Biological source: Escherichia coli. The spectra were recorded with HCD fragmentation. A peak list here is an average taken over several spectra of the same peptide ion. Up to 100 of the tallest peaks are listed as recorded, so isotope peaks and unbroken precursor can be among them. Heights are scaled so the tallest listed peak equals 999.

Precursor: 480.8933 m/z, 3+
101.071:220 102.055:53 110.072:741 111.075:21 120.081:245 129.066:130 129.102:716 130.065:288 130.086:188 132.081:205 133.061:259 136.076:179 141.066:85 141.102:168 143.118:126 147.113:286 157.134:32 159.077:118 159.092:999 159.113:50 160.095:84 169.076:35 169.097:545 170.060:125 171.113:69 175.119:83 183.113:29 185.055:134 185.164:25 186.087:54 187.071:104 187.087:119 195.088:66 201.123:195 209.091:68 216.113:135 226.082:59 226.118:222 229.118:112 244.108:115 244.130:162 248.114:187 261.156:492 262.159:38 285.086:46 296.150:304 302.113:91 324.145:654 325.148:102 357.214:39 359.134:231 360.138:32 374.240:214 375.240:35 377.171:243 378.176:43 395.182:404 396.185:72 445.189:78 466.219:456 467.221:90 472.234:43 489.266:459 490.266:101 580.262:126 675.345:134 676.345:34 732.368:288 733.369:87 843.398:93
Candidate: HWAAN[Deamidated]QGWDLNK, confident, 98%
Modifications: deamidation on N5
Chemical formula: C65H89N19O19
Backbone bonds with an ion: 9 of 11
Species: Escherichia coli
Order taken from the database: H1-W2, N5-Q6
Marked peaks:
m/z 147.113: y_1
m/z 261.156: y_2
m/z 374.240: y_3
m/z 489.266: y_4
m/z 675.345: y_5
m/z 732.368: y_6
m/z 324.145: b_2
m/z 395.182: b_3
m/z 466.219: b_4
m/z 129.102: y_1-H2O
m/z 130.086: y_1-NH3
m/z 244.130: y_2-NH3
m/z 357.214: y_3-NH3
m/z 843.398: y_7-NH3
m/z 377.171: b_3-H2O
m/z 296.150: a_2
m/z 159.077: int. AN[Deamidated]-CO
m/z 186.087: int. QG
m/z 187.071: int. AN[Deamidated]
m/z 201.123: int. DL-CO
m/z 216.113: int. GW-CO
m/z 229.118: int. DL
m/z 244.108: int. GW
m/z 302.113: int. WD
m/z 359.134: int. GWD
m/z 101.071: Q immonium
m/z 110.072: H immonium
m/z 159.092: W immonium
m/z 111.075: H immonium isotope
m/z 160.095: W immonium isotope
m/z 262.159: y_2 isotope
m/z 325.148: b_2 isotope
m/z 360.138: int. GWD isotope
m/z 375.240: y_3 isotope
m/z 378.176: b_3-H2O isotope
m/z 396.185: b_3 isotope
m/z 467.221: b_4 isotope
m/z 490.266: y_4 isotope
m/z 676.345: y_5 isotope
m/z 733.369: y_6 isotope